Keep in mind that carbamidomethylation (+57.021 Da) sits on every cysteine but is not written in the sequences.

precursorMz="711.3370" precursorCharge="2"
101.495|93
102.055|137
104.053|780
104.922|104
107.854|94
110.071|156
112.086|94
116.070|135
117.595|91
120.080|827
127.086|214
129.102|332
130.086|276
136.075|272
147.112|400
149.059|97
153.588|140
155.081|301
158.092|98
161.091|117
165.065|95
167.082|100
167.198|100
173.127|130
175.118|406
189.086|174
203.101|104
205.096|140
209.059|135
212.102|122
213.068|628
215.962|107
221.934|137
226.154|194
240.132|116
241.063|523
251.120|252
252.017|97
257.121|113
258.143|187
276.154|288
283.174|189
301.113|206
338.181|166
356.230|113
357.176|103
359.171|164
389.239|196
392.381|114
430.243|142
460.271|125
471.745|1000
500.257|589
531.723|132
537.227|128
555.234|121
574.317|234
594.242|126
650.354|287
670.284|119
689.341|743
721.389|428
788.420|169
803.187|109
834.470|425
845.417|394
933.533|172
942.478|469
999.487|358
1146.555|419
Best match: QM[Oxidation]FGPGVDNAIEK
Match probability: 0.99
Monoisotopic mass: 1420.6657 Da | Share of listed intensity explained: 43% | Residues whose order the peaks leave open: Q1-F3, P5-G6
Peak assignments:
- imm(E), 102.06
- imm(M), 104.05
- imm(F), 120.08
- y1-H2O, 129.10
- y1-NH3, 130.09
- y1, 147.11
- b2-CH4SO, 212.10
- y2-H2O, 258.14
- y2, 276.15
- int. DNA, 301.11
- b3-CH4SO, 359.17
- y3, 389.24
- y4, 460.27
- y9^2, 471.75
- y10^2, 500.26
- y5, 574.32
- y6, 689.34
- y7, 788.42
- y9, 942.48

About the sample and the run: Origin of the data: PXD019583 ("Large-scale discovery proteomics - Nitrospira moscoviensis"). Species of origin: Nitrospira moscoviensis. Conditions of this sample: run type: fraction series; strain: M-1; genome: NZ_CP011801.1; material: cells; medium: NOB mineral salts medium with nitrite; setting: membrane bioreactor, steady state; extract: soluble protein fraction, high pH reversed-phase fractionated; fraction: high pH fraction 4. Proteolysis was carried out with trypsin. Measured on Q Exactive.